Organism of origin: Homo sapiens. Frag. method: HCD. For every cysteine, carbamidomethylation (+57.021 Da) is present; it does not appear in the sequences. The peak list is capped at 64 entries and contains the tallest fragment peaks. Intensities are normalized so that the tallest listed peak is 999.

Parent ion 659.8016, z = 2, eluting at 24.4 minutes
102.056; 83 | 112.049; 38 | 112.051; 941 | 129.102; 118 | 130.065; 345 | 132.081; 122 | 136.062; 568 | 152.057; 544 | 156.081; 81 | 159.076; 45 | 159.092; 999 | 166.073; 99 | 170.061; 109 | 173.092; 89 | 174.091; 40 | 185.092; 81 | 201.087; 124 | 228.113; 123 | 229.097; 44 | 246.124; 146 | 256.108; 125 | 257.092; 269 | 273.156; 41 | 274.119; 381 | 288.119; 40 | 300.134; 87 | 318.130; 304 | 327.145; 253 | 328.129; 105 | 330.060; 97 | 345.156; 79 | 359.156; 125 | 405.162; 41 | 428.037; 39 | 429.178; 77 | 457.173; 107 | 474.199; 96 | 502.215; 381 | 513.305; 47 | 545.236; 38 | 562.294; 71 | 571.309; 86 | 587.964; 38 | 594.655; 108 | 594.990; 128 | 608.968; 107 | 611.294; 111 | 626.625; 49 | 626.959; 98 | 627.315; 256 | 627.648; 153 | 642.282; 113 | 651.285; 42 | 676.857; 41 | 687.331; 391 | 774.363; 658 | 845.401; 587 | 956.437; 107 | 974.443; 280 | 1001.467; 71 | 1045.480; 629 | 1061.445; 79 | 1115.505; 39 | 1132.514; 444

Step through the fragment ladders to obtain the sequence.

Precursor at m/z 659.8016 and 2+, hence neutral mass 1317.589 Da.

y series, read from the C-terminus, starting from water plus a proton (19.018):
y 318.130: +299.112 = a gap that this step does not resolve
y 405.162: +87.032 = S
y 502.215: +97.053 = P
y 687.331: +185.116 = possibly G + K
y 774.363: +87.032 = S
y 845.401: +71.038 = A
y 974.443: +129.042 = E
y 1045.480: +71.037 = A
y 1132.514: +87.034 = S
Last y ion to whole peptide (MH+): 186.08 = W

b-ion ladder, read starting at the N-terminus, from a single proton (1.007):
b2 274.119: +273.112 = possibly C(+57.02) + L/I, or S + W
b3 345.156: +71.037 = A
b4 474.199: +129.043 = E
b5 545.236: +71.037 = A
b 1001.467: +456.231 = a gap that this step does not resolve
From the end of the b ladder to the whole peptide (MH+, less water): 299.12 = a gap that this step does not resolve

Combined: WSAEAS<gap 185.116>PS<gap 299.112>. These steps give only the mass of each gap.

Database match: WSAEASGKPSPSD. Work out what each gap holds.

The gap of 185.116 is GK, calculated 185.116.
The gap of 299.112 is PSD, calculated 299.112.
Whole peptide: calculated 1317.584 Da, measured 1317.589.

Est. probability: 99%
Peak identities: y3 = 318.130; y4 = 405.162; y5 = 502.215; y7 = 687.331; y8 = 774.363; y9 = 845.401; y10 = 974.443; y11 = 1045.480; y12 = 1132.514; b2 = 274.119; b3 = 345.156; b4 = 474.199; b5 = 545.236; b10 = 1001.467; y10-H2O = 956.437; b2-H2O = 256.108; b3-H2O = 327.145; a2 = 246.124; precursor-NH3^2+ = 651.285; internal SA = 159.076; internal AE-CO = 173.092; internal PS = 185.092; internal AE = 201.087; internal SGK = 273.156; internal SAE = 288.119; internal SAEA = 359.156; imm(E) = 102.056; imm(W) = 159.092